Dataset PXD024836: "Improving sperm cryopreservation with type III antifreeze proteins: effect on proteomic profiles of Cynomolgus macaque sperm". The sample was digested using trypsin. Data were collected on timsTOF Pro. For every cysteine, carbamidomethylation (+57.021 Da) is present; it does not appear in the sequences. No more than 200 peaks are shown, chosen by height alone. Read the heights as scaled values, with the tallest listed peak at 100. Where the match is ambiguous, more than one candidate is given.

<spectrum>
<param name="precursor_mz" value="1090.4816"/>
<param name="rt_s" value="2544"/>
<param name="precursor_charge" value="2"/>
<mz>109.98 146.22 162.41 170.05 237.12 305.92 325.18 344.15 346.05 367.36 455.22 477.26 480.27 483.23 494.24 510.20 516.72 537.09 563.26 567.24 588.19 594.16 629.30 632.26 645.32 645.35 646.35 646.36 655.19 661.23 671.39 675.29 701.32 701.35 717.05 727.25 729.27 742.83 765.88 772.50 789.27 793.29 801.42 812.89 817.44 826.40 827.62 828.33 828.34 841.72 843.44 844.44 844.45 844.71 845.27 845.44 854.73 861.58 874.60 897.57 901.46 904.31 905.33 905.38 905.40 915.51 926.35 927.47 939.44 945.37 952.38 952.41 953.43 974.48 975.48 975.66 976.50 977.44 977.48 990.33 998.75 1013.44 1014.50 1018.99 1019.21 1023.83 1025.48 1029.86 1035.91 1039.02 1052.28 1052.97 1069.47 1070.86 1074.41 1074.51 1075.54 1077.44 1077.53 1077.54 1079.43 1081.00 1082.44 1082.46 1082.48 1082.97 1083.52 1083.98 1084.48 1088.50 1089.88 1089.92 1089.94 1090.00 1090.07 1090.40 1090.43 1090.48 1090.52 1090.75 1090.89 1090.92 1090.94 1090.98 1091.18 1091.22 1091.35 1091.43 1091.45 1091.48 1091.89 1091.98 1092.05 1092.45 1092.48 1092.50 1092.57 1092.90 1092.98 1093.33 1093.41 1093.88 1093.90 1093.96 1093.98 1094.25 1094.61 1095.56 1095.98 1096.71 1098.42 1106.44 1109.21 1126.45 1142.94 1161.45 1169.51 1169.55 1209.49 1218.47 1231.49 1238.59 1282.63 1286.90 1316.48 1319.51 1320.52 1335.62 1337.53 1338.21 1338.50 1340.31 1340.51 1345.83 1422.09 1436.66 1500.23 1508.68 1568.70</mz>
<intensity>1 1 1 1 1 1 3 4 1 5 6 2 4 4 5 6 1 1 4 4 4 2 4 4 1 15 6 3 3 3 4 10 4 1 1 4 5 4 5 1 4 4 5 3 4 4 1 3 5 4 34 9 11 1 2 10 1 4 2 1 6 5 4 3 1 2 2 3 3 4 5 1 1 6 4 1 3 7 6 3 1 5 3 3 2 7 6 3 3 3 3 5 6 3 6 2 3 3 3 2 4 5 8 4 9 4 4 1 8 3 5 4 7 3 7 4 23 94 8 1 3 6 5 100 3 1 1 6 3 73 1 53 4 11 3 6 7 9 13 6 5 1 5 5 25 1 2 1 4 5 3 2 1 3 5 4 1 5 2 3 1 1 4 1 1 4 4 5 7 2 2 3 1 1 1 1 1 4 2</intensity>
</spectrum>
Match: VGYYETDNYTMPTPAMK(+43.01)R, probability 0.40
Interpreted peaks:
477.26 → y3
483.23 → b4
645.35 → y5
646.35 → y5 iso1
826.40 → y7-17
828.34 → b7
843.44 → y7
844.44 → y7 iso1
974.48 → y8
975.48 → y8 iso1
1075.54 → y9
1090.48 → p^2
1238.59 → y10
1319.51 → b11-18
1320.52 → b11-18 iso1
1335.62 → y11-17
1337.53 → b11
1568.70 → y13